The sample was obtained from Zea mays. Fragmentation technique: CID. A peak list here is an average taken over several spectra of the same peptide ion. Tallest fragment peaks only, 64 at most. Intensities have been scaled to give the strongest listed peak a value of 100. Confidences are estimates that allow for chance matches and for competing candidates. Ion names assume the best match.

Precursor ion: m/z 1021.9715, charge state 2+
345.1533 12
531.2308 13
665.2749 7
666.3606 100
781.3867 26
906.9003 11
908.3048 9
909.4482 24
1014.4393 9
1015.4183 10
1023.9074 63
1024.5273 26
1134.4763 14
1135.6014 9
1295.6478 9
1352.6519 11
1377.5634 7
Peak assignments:
y_6: 666.3606
y_7: 781.3867
y_8: 909.4482
y_10: 1135.6014
y_11: 1295.6478
y_12: 1352.6519
y_15++: 906.9003
b_3: 345.1533
b_4: 531.2308
b_7: 908.3048
b_9: 1134.4763
b_11: 1377.5634
Suggested sequence: MVNWC[Carbamidomethyl]GC[Carbamidomethyl]IIQDPHSAVR
Est. probability: 0.99
Elemental formula: C86H135N27O25S3
Theoretical neutral mass: 2041.9285 Da
Matched intensity: 68%
Bonds covered: 9 of 16
Residues whose order the peaks leave open: M1-V2, P12-R17